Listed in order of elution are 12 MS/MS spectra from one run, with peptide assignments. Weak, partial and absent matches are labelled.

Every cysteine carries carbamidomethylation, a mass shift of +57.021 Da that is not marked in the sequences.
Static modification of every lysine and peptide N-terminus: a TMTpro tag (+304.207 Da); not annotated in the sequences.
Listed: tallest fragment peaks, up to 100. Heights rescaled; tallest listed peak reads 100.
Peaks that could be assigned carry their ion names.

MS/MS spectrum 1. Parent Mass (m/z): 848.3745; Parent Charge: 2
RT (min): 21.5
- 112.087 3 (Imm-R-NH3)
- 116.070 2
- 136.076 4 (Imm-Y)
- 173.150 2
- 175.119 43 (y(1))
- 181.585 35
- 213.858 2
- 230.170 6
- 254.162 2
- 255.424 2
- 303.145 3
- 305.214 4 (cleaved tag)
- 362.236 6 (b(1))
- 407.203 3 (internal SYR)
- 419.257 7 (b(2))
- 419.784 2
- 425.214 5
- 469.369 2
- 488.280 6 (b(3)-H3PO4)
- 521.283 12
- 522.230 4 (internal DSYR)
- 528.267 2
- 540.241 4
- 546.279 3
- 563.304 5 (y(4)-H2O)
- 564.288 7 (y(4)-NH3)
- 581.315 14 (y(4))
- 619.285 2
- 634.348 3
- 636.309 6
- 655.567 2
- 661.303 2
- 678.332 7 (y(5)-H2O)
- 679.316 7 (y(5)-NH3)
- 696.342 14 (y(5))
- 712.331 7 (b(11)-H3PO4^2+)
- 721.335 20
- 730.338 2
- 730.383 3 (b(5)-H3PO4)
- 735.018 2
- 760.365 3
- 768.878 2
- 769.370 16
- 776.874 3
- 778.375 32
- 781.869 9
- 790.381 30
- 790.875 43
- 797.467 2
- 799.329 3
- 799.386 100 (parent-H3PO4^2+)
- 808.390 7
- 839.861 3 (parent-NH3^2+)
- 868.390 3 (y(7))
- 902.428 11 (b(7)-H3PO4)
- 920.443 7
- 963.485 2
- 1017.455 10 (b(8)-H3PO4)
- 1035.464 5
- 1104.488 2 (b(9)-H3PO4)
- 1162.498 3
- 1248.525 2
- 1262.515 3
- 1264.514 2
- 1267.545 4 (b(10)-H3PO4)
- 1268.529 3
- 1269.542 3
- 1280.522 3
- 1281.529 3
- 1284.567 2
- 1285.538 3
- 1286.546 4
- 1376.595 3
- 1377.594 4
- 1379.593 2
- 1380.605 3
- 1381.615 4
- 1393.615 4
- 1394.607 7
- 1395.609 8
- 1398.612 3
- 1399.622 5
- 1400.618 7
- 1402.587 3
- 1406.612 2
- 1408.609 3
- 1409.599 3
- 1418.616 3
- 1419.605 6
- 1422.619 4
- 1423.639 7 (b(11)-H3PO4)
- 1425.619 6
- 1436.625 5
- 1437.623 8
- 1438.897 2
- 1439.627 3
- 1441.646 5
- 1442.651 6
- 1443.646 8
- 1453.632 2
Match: GGS[+79.9663]QNGDDSYRR
Confidence: near certain, 99%
Molecular formula: C58[13C]7H104N21[15N]2O28P | Calculated mass: 1694.7334 Da | Intensity explained: 39%

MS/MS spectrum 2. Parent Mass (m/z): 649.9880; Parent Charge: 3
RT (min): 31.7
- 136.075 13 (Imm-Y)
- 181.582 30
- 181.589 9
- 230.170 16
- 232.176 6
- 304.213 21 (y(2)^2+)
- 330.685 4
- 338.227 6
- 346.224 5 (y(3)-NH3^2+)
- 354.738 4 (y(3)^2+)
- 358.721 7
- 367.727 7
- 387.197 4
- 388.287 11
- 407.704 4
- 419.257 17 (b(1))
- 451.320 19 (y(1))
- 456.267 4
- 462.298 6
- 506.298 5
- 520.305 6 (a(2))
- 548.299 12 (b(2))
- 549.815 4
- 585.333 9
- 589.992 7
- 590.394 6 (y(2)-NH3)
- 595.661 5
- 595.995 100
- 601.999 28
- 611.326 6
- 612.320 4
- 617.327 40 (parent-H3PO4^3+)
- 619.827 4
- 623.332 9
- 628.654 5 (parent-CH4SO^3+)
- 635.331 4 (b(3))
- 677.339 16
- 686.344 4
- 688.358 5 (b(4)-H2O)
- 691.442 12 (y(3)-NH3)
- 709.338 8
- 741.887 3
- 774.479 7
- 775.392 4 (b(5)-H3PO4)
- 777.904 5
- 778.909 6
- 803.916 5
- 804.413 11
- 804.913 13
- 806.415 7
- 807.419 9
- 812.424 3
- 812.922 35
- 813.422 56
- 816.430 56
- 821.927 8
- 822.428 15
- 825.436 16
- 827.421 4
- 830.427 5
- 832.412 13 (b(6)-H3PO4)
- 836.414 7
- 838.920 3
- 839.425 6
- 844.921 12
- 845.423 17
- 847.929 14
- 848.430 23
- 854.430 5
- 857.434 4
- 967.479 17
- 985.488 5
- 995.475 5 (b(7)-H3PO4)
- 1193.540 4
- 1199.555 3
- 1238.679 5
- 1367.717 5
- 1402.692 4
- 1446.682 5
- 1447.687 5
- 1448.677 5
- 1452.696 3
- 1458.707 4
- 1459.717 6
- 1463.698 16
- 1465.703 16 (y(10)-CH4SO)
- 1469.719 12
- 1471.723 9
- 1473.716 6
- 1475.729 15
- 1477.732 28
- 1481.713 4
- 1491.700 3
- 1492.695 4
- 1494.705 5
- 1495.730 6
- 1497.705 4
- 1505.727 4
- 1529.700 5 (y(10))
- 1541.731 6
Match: NESAS[+79.9663]GYM[+15.9949]TRK
Confidence: very likely, 95%
Molecular formula: C66[13C]14H133N18[15N]4O29PS | Calculated mass: 1946.9418 Da | Intensity explained: 20%

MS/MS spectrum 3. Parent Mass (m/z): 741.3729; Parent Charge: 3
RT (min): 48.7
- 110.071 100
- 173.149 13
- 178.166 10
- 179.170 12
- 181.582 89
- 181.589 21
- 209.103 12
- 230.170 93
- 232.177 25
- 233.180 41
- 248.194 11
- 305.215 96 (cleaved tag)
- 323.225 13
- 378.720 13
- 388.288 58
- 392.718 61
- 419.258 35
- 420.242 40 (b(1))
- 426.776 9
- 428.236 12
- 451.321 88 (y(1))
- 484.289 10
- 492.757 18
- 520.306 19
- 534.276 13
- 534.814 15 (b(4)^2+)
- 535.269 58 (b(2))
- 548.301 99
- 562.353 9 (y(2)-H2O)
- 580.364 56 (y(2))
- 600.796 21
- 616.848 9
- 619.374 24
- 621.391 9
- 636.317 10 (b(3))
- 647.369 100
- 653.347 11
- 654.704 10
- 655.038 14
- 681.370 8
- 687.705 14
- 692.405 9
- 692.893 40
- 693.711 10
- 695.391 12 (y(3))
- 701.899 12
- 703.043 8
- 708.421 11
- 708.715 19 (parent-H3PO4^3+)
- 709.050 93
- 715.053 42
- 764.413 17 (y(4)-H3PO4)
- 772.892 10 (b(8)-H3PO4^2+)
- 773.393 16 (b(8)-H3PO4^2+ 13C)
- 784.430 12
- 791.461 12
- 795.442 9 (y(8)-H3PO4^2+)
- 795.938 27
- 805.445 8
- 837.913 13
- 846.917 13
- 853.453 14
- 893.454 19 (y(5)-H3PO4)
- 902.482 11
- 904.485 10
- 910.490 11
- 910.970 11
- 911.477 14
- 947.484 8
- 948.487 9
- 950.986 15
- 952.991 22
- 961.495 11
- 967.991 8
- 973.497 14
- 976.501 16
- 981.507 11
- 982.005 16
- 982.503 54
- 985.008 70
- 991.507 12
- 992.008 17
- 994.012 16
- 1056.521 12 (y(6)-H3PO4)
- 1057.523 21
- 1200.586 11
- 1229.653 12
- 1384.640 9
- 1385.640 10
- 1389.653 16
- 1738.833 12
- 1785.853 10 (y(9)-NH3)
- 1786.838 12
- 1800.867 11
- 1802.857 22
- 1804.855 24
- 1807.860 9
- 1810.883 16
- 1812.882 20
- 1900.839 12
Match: DDTKYES[+79.9663]DEK
Confidence: near certain, 99%
Molecular formula: C74[13C]21H152N15[15N]6O36P | Calculated mass: 2221.0973 Da | Intensity explained: 21%

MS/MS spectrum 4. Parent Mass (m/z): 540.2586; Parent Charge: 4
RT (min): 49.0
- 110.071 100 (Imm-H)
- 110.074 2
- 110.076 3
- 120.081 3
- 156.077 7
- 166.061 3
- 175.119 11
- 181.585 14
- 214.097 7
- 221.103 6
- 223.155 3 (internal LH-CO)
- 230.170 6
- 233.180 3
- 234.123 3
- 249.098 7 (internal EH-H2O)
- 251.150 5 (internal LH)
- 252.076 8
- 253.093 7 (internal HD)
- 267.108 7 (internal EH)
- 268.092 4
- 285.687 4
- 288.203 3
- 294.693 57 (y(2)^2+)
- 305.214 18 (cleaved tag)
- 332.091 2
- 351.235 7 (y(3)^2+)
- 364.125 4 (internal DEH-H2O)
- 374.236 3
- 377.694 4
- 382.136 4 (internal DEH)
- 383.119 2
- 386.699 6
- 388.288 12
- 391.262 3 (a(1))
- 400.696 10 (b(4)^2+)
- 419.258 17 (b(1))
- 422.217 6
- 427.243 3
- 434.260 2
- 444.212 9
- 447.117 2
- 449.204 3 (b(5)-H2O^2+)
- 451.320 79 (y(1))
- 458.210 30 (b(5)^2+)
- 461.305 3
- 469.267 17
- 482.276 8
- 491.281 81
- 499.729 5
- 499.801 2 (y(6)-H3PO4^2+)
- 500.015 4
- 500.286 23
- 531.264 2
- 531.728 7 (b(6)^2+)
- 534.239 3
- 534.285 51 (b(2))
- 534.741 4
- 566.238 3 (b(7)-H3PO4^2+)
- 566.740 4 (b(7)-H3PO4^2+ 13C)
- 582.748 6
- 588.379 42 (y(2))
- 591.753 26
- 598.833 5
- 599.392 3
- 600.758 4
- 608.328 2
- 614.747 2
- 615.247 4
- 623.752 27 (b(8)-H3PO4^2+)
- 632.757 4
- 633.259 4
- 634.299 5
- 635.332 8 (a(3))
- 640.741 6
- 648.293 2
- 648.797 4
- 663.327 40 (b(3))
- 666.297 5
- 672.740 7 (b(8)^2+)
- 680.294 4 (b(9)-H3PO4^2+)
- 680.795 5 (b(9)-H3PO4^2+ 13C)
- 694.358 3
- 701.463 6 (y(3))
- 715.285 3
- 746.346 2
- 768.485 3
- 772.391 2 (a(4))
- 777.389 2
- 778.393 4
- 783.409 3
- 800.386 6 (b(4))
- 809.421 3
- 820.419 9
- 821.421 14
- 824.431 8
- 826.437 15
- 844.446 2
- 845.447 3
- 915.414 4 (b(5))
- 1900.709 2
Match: NDEHDM[+15.9949]S[+79.9663]DILHK
Confidence: near certain, 99%
Molecular formula: C75[13C]14H143N20[15N]4O33PS | Calculated mass: 2157.0059 Da | Intensity explained: 57%

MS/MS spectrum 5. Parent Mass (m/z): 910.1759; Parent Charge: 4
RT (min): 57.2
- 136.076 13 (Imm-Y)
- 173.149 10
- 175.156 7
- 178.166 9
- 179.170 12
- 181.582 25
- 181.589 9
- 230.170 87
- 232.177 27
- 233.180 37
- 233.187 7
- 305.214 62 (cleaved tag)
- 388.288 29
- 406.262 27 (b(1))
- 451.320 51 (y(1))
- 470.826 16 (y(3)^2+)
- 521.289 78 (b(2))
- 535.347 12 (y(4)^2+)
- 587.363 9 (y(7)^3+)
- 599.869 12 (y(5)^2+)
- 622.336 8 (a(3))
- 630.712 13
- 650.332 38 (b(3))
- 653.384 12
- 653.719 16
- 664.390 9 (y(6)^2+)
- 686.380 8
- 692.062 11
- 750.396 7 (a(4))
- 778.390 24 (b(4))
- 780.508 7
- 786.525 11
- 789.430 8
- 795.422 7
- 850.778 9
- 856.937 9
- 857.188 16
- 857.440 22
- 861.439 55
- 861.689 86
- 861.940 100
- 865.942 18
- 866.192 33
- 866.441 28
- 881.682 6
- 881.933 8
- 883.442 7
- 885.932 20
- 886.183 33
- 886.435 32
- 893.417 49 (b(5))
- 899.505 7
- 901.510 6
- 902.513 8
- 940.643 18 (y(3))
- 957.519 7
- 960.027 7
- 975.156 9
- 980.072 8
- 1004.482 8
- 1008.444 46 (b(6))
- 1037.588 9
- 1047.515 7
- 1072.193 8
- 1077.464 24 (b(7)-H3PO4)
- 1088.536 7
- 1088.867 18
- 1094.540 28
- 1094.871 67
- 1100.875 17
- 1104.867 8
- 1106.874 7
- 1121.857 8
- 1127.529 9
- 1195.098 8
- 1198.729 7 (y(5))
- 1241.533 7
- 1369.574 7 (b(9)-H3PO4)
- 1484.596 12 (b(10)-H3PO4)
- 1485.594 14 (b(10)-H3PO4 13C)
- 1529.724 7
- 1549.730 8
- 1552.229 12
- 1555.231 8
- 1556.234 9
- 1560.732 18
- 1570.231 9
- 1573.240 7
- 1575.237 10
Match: TDEQDDS[+79.9663]YEDS[+79.9663]EKEEEGKK
Confidence: very likely, 85%
Alternatives: TDEQDDSY[+79.9663]EDS[+79.9663]EKEEEGKK [long shot, 5%]
Molecular formula: C122[13C]28H239N27[15N]8O63P2 | Calculated mass: 3636.6751 Da | Intensity explained: 31%

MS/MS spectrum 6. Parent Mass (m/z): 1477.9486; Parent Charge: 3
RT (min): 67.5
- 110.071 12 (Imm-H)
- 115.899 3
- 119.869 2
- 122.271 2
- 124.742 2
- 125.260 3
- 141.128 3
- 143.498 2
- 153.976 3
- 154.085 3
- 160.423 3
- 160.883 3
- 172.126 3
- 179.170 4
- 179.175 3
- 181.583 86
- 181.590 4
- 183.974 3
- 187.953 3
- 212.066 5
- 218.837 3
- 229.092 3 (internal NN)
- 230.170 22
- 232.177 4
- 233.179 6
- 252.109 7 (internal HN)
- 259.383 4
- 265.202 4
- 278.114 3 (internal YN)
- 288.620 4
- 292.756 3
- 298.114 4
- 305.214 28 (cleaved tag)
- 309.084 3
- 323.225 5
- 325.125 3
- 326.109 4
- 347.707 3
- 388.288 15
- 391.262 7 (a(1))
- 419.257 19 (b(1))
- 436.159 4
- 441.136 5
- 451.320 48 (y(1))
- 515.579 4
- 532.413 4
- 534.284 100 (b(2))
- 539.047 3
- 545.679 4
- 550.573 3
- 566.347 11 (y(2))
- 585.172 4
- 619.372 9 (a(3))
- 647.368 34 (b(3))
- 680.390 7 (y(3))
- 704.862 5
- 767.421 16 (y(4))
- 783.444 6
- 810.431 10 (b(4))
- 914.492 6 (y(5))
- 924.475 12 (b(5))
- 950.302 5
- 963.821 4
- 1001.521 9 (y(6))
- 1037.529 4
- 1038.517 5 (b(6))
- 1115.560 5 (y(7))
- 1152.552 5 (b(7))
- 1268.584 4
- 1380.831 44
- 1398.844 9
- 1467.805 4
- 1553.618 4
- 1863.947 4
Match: NDIYNNNDNNNNDNNNNNS[+79.9663]DHNNNFNSFSNDK
Confidence: very likely, 90%
Molecular formula: C162[13C]14H258N55[15N]4O74P | Calculated mass: 4430.8328 Da | Intensity explained: 51%

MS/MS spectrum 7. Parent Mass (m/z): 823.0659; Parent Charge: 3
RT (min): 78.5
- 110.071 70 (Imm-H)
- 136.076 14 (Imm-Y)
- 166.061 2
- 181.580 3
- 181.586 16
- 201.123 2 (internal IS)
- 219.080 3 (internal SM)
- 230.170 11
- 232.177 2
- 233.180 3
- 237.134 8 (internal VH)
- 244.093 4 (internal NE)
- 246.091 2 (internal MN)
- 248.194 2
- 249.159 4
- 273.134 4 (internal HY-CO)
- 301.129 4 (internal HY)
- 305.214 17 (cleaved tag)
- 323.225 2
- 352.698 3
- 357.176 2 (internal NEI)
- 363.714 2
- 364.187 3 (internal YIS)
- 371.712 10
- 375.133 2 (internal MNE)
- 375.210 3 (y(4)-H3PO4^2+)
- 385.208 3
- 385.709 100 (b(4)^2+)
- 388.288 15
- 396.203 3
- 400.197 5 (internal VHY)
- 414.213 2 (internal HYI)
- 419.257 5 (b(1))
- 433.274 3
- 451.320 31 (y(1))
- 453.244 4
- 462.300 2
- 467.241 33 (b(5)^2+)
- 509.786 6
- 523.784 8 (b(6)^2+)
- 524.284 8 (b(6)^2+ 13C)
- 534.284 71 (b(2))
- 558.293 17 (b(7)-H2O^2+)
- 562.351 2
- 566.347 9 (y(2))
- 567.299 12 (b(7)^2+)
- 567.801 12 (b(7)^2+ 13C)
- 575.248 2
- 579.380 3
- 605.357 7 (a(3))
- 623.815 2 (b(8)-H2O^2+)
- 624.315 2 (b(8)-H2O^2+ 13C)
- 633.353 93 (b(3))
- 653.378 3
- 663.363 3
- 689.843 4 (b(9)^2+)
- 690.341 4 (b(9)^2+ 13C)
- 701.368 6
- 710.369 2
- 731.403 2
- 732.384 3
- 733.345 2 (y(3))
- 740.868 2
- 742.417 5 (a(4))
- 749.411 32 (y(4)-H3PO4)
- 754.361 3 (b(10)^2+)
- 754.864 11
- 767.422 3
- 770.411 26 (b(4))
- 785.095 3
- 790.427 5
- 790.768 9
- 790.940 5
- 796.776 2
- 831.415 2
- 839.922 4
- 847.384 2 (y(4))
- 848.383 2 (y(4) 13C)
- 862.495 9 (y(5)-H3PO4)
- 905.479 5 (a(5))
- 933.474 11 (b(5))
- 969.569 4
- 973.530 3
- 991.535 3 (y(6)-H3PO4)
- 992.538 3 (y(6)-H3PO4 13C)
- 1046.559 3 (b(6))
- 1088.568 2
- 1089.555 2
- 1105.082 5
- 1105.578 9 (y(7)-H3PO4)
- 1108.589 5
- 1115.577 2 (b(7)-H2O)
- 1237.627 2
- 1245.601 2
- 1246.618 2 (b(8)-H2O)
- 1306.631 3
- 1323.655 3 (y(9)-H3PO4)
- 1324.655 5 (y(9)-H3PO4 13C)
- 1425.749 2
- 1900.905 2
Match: NDVHYISMNEINS[+79.9663]DK
Confidence: near certain, 99%
Molecular formula: C90[13C]14H166N23[15N]4O37PS | Calculated mass: 2466.1747 Da | Intensity explained: 78%

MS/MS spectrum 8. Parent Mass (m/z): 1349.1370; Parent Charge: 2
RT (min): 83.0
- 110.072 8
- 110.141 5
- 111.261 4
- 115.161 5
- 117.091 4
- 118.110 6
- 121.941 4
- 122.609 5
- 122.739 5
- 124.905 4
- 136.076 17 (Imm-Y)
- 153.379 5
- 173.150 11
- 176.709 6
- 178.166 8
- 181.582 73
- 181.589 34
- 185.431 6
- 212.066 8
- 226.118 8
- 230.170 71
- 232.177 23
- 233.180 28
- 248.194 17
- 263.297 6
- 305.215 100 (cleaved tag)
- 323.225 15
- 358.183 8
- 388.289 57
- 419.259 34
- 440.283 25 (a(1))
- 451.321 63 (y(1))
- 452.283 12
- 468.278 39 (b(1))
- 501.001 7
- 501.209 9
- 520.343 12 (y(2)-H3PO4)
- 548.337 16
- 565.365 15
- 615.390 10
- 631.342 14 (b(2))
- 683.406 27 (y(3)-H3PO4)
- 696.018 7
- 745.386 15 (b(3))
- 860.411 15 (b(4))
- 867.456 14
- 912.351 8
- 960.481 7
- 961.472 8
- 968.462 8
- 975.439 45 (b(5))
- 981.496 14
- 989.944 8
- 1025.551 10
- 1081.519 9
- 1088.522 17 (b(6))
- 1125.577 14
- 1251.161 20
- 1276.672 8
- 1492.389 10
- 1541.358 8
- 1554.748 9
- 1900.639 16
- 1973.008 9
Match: YYNDDLKNS[+79.9663]DYS[+79.9663]K
Confidence: near certain, 99%
Molecular formula: C95[13C]21H178N20[15N]6O42P2 | Calculated mass: 2696.2594 Da | Intensity explained: 35%

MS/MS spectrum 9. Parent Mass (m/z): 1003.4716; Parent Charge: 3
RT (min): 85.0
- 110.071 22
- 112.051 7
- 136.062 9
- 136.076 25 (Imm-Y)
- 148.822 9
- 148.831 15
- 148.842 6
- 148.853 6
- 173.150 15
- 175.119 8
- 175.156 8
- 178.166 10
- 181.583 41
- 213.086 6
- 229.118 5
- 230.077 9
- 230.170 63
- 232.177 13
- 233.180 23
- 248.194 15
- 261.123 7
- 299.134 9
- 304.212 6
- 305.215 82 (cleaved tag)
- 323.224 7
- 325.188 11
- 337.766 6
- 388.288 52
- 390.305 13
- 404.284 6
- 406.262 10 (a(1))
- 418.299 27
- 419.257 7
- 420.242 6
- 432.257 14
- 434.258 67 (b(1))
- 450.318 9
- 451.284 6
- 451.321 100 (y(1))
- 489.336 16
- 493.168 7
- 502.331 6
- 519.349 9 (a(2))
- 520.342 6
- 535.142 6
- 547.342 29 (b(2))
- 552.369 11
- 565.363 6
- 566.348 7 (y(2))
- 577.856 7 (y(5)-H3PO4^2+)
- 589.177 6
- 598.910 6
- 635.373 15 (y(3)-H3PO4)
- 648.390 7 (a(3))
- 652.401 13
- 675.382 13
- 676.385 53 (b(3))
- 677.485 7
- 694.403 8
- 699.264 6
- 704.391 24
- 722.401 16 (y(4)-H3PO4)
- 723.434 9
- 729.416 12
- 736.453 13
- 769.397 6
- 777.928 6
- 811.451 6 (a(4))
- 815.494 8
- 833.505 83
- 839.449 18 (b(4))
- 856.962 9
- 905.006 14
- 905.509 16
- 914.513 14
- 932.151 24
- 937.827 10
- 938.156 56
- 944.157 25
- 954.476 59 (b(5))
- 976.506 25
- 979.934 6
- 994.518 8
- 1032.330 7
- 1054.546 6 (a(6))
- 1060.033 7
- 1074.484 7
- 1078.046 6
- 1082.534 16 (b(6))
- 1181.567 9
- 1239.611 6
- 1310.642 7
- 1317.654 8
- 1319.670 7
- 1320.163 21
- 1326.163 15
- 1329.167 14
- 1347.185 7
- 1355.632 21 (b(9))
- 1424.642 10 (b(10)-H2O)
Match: EIEYDQSADSFS[+79.9663]KSS[+79.9663]DK
Confidence: toss-up, 60%
Alternatives: EIEYDQSADS[+79.9663]FSKSS[+79.9663]DK [long shot, 20%]; EIEYDQSADSFS[+79.9663]KS[+79.9663]SDK [long shot, 10%]

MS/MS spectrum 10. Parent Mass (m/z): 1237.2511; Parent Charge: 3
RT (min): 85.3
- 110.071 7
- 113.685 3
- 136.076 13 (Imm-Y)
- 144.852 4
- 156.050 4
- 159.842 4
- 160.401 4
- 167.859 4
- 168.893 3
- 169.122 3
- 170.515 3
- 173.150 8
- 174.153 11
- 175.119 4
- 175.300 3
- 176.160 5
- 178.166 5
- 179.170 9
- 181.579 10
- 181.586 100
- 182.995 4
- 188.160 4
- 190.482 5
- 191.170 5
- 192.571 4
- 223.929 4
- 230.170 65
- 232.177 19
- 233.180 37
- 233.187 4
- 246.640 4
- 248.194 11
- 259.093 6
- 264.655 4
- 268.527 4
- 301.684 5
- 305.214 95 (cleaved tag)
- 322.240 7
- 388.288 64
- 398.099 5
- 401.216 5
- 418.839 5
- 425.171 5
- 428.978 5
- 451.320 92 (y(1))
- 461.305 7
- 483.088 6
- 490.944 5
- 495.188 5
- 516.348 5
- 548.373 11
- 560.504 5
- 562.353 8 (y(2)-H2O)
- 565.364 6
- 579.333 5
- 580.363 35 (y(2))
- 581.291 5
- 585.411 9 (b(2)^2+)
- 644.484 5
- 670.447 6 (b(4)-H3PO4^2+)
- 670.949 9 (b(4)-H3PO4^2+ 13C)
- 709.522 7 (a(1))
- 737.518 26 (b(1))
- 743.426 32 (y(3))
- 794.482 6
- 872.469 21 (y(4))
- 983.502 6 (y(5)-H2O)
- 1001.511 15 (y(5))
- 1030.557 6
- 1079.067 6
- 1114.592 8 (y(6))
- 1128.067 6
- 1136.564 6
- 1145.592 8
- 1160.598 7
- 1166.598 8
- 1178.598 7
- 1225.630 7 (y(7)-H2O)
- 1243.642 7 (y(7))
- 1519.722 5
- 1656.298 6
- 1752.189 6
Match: KKTS[+79.9663]CS[+79.9663]ENNDDDEIEEYEK
Confidence: likely, 70%
Alternatives: KKT[+79.9663]SCS[+79.9663]ENNDDDEIEEYEK [long shot, 25%]

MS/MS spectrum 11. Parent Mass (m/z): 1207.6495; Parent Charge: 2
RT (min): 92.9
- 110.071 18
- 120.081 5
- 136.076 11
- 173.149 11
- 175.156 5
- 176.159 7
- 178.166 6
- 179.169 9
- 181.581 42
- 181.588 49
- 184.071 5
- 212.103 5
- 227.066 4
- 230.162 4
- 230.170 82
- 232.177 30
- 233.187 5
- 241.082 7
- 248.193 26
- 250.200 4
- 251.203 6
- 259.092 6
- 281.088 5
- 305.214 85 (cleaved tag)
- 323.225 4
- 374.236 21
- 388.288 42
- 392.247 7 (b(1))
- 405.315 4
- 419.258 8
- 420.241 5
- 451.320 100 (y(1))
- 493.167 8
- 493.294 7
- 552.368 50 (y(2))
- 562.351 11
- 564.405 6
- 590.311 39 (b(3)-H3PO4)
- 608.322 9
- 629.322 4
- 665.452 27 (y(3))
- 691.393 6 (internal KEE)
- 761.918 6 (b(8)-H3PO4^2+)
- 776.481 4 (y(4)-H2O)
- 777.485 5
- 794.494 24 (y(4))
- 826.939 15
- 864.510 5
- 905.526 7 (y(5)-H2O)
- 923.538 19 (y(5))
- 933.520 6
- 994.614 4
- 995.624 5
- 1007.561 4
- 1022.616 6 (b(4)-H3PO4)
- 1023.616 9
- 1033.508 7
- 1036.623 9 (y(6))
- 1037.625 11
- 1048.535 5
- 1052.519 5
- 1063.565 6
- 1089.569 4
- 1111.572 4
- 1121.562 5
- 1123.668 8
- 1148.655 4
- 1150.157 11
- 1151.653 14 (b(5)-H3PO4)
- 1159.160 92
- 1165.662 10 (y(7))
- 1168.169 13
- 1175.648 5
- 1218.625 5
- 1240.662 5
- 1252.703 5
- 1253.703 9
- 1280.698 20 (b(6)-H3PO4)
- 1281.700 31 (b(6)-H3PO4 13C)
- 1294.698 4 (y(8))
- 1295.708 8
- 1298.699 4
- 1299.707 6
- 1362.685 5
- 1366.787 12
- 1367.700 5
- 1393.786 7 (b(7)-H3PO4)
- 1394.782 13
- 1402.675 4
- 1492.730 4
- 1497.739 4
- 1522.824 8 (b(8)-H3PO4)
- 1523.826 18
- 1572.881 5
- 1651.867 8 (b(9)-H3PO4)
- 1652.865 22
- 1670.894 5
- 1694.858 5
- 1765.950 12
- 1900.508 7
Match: ST[+79.9663]DKEEIEELTK
Confidence: likely, 75%
Alternatives: S[+79.9663]TDKEEIEELTK [long shot, 20%]

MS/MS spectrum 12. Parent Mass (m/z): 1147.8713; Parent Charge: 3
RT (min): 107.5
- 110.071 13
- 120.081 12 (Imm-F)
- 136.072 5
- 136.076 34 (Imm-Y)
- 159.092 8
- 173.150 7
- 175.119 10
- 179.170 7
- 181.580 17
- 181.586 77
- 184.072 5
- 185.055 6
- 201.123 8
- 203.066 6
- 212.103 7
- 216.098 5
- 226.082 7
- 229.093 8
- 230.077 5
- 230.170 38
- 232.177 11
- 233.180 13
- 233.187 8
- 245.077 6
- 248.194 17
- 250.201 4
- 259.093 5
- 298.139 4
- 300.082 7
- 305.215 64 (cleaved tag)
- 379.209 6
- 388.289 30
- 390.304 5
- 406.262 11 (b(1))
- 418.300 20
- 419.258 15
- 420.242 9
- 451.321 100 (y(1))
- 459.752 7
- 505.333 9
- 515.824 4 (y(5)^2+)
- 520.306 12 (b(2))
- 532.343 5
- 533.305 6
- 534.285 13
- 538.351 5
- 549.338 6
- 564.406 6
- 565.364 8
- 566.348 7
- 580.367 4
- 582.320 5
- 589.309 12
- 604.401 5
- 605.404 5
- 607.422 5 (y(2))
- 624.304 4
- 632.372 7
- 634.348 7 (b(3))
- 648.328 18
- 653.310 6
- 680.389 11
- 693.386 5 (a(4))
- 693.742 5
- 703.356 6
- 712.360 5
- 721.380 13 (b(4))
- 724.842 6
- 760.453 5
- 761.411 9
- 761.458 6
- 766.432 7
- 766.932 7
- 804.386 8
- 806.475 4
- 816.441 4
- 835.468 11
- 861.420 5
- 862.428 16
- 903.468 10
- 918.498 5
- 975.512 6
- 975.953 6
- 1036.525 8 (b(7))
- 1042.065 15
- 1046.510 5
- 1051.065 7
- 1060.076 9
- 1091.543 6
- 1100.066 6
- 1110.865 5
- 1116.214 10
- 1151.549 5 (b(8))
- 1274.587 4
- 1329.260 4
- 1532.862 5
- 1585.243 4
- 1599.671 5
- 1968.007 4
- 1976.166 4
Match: TNNSLSDDNNYS[+79.9663]SDELEEFYLRK
Confidence: long shot, 30%
Alternatives: TNNSLSDDNNYSS[+79.9663]DELEEFYLRK [long shot, 25%]; TNNSLSDDNNY[+79.9663]SSDELEEFYLRK [long shot, 20%]; TNNSLSDDNNYSSDELEEFY[+79.9663]LRK [long shot, 10%]

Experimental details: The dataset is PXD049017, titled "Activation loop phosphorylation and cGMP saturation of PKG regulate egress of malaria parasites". The biological source of the sample is Plasmodium falciparum 3D7. Sample details: strain: 3D7; material: schizonts; treatment: compound 2 for 2 h then washout for 15 min; extract: phosphopeptides (SMOAC TiO2 and Fe-NTA), high pH reversed-phase fraction; tmt mix: PKG-GFP control, pkg T695A and pkg T695E lines (rapamycin treated), 3 biological x 2 technical replicates; fraction: 4. The digesting enzyme was trypsin. MS instrument: Orbitrap Eclipse | fragmentation: HCD.